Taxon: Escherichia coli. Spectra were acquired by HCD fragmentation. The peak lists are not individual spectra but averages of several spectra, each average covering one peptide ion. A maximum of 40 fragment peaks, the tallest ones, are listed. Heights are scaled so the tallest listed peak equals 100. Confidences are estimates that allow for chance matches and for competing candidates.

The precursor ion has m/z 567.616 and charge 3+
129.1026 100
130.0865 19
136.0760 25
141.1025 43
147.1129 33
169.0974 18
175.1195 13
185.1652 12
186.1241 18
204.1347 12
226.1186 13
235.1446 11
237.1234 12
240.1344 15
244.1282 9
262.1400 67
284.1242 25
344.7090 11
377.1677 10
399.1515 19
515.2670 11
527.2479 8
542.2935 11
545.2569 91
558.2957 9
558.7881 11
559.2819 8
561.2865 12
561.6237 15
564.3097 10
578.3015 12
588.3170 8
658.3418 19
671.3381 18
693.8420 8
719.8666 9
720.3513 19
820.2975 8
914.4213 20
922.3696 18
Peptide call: K(cm)QVEEAGDKLPADDK
Chance of being right: 99%
Modifications: carboxymethylation on K1
Matched intensity: 54%
Protein: Chaperone protein DnaK (dnaK, P0A6Y8)
Location: 548-562
Species: Escherichia coli
Residues the ladder does not order: K1-Q2, V3-E5, A6-K9, P11-A12
Peak assignments: y1 = 147.1129, y2 = 262.1400, y3 = 377.1677, y5 = 545.2569, y6 = 658.3418, y10^2 = 515.2670, y13^2 = 693.8420, b13^2 = 720.3513, y1-H2O = 129.1026, y1-NH3 = 130.0865, y2-H2O = 244.1282, y5-H2O = 527.2479, int PAD = 284.1242, int PADD = 399.1515